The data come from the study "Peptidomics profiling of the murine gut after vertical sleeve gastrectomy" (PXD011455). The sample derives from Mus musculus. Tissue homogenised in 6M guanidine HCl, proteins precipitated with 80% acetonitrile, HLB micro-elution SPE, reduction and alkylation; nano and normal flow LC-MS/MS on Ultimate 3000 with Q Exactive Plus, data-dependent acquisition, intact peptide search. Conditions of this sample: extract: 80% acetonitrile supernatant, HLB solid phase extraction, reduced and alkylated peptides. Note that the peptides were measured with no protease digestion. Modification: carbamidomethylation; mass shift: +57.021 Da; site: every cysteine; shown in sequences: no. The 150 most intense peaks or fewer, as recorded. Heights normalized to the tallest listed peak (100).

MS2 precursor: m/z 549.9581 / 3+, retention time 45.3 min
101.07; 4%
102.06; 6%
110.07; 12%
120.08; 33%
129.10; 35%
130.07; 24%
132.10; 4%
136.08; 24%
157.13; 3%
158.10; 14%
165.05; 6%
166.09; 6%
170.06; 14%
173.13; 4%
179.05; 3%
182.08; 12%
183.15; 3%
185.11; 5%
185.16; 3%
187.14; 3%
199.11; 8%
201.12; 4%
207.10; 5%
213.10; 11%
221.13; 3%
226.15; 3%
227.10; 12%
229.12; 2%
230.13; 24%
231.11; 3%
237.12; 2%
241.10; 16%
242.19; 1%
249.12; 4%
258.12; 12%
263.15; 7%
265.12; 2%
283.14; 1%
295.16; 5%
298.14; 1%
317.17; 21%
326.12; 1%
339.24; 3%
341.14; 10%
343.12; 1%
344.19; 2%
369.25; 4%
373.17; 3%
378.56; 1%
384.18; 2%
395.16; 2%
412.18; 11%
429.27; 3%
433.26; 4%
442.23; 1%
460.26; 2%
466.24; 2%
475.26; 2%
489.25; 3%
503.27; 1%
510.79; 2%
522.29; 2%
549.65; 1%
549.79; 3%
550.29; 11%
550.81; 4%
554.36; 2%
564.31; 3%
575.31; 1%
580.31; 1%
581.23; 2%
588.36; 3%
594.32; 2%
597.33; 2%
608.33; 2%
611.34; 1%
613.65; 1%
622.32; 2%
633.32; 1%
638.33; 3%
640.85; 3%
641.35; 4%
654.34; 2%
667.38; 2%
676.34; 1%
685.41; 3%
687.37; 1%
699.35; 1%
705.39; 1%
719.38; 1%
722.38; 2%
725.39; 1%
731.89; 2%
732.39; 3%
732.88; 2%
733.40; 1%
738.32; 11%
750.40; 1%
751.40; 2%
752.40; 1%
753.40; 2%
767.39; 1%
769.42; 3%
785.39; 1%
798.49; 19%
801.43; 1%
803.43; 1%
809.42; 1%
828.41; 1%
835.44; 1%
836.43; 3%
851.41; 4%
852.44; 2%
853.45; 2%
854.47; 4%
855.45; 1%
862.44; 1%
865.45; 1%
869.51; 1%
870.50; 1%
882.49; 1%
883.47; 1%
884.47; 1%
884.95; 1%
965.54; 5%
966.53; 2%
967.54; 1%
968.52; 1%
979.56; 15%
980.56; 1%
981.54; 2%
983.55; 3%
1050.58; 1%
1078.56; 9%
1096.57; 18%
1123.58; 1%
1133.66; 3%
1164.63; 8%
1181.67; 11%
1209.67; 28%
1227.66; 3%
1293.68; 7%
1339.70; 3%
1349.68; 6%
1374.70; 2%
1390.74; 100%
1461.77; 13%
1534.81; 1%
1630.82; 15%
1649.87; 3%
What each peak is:
mz,ion
102.06,imm(E)
136.08,imm(Y)
182.08,y1
230.13,a2
258.12,b2
295.16,y2
298.14,int. APE
339.24,int. PLK
341.14,int. PEN
412.18,int. APEN
475.26,int. KSKM
554.36,int. PLKSK
581.23,b5-NH3
622.32,int. PENAPL
722.38,y13-H2O²⁺
725.39,b13-NH3²⁺
769.42,y6
979.56,y8
980.56,y8 isotope
1164.63,y10
1293.68,y11
1390.74,y12
1461.77,y13
First choice: WAPENAPLKSKMIY
Assignment confidence: firm
Alternative assignments: n/a
Mass error: +2.1 ppm; Protein's organism: Mus musculus; Neutral mass: 1646.852 Da